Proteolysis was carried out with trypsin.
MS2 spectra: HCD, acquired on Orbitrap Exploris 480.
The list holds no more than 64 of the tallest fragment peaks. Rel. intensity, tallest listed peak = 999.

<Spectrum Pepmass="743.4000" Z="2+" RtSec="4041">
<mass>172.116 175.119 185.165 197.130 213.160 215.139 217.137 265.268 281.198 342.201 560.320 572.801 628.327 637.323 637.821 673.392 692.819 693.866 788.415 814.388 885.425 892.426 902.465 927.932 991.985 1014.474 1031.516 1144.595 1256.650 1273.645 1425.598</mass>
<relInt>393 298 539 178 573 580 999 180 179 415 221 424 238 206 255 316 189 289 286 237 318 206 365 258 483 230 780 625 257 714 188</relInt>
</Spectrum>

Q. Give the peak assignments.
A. 175.119 = y1, 185.165 = a2, 213.160 = b2, 342.201 = b3, 560.320 = y4, 572.801 = y9++, 628.327 = y10-H2O++, 637.323 = y10++, 637.821 = y10++ isotope, 673.392 = y5, 693.866 = y11++, 788.415 = y6, 902.465 = y7, 1014.474 = y8-NH3, 1031.516 = y8, 1144.595 = y9, 1273.645 = y10

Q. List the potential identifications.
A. VLELENDLQKER 99%

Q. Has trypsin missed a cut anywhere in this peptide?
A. 1, namely after K10.

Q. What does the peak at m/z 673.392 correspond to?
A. Peak m/z 673.392 -> y5: the last 5 residues (LQKER), charge 1+.

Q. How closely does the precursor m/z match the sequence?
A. The calculated m/z is 743.3990, so the error is +1.3 ppm.